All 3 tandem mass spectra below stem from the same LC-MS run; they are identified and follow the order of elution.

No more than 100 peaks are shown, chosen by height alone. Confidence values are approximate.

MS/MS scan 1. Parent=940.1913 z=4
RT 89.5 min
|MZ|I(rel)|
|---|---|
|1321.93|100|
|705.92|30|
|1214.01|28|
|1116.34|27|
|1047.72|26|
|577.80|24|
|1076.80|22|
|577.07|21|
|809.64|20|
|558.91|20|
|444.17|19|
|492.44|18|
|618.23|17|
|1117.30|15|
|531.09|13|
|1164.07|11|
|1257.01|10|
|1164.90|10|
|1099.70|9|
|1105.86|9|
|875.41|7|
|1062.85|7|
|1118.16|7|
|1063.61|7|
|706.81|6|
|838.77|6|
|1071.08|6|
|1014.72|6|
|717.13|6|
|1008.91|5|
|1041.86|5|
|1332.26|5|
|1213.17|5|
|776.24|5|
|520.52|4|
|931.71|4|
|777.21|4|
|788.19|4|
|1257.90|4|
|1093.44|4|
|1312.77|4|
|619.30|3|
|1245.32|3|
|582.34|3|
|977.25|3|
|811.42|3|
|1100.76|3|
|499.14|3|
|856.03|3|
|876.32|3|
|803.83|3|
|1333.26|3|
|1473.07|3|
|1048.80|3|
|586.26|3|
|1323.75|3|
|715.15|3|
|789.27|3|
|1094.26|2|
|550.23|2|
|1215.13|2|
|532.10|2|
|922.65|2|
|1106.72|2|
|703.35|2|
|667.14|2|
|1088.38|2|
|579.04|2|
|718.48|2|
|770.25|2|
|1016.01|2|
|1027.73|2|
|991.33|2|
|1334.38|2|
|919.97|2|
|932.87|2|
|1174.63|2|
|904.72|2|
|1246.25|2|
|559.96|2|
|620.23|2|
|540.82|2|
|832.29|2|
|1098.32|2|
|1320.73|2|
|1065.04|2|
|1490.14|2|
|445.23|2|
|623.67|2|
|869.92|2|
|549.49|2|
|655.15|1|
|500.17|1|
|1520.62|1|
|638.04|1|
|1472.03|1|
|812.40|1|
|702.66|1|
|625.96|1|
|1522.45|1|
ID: [TMT6plex]-SAGRPDAVGLPC[Carbamidomethyl]PGGSEDTASDVSEPSGSAVSSPGDR
P(correct): 99%
Peak assignments:
ion	m/z
y4	444.17
b8(2+)	492.44
y5	531.09
y5 13C	532.10
y12(2+)	558.91
b10(2+)	577.80
y6	618.23
y6 13C	619.30
b12(2+)	705.92
b15(2+)	811.42
y9	875.41
y9 13C	876.32
y12	1116.34
y12 13C	1117.30
b22(2+)	1164.07
b23(2+)	1214.01
b24(2+)	1257.01
b25(2+)	1321.93
y31(2+)	1473.07

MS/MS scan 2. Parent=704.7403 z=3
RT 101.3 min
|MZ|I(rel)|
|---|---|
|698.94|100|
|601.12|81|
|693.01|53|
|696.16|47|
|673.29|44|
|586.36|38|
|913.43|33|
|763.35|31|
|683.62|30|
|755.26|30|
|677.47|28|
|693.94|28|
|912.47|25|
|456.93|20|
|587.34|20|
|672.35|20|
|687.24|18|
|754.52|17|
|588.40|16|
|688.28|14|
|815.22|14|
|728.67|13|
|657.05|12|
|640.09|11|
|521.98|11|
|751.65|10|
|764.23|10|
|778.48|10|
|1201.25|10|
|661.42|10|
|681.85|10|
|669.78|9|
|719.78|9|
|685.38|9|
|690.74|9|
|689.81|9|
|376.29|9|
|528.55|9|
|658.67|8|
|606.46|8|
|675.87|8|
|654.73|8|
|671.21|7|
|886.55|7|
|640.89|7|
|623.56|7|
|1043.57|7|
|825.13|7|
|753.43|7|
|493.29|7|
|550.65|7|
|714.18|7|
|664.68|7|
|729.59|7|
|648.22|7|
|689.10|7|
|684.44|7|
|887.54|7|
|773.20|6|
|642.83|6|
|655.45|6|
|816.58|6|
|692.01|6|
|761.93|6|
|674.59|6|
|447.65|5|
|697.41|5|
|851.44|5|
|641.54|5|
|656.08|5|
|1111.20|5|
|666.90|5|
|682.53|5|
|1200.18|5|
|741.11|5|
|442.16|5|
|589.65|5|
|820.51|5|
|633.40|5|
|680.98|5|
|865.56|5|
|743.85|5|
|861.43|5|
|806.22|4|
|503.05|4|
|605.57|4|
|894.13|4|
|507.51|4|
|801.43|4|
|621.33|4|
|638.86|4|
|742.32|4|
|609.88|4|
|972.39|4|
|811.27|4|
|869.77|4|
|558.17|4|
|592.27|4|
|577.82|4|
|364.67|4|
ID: [TMT6plex]-DGVAVATGAAGTPGTAPLK[TMT6plex]
P(correct): 98%
Peak assignments:
ion	m/z
y1	376.29
y7(2+)	456.93
b10(2+)	521.98
y3	586.36
b12(2+)	601.12
y4	657.05
b5	671.21
prec-H2O(3+)	698.94
b15(2+)	728.67
y6	815.22
y7	912.47

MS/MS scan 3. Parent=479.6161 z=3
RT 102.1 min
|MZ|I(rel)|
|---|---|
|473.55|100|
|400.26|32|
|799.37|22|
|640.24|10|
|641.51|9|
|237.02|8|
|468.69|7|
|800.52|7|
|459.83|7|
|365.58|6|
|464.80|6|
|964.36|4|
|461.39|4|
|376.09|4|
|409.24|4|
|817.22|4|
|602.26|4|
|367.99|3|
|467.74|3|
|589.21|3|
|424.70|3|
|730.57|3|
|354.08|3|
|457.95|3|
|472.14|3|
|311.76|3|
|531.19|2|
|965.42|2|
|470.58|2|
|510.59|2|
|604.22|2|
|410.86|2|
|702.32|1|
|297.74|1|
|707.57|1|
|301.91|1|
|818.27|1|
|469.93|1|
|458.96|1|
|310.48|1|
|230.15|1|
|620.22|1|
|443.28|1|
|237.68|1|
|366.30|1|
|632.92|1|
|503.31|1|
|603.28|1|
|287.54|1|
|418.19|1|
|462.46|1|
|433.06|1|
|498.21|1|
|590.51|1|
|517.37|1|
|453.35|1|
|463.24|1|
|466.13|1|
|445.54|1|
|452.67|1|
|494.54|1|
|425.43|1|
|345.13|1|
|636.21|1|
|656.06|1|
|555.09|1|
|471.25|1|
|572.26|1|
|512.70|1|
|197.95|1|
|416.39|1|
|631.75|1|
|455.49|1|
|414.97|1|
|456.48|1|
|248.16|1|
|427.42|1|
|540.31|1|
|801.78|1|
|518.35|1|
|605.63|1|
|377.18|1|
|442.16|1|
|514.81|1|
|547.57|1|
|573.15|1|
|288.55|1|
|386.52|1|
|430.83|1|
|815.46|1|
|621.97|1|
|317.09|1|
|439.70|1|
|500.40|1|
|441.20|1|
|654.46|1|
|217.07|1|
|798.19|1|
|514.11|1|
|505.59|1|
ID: [TMT6plex]-C[Carbamidomethyl]LVQSFPK[TMT6plex]
P(correct): 99%
Peak assignments:
ion	m/z
y2(2+)	237.02
y4(2+)	354.08
b4(2+)	365.58
y1	376.09
y1 13C	377.18
b5-H2O(2+)	400.26
y6(2+)	467.74
b7(2+)	531.19
b5-H2O	799.37
b5-H2O 13C	800.52
b5	817.22
b5 13C	818.27
b6	964.36
b6 13C	965.42

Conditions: The study's record names Homo sapiens and Mus musculus. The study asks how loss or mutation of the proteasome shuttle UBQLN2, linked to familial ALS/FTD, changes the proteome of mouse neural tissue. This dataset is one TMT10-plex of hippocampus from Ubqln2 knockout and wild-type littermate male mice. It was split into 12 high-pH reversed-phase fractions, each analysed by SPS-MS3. Recorded for this sample: material: hippocampus; tmt channels: Ubqln2 knockout and wild type littermates mixed; method: TMT10-plex SPS-MS3, Orbitrap Fusion; fraction: 6. The enzyme used for digestion was trypsin. The fragments were produced by CID. Low-resolution MS/MS; allow 0.5 m/z on fragment masses.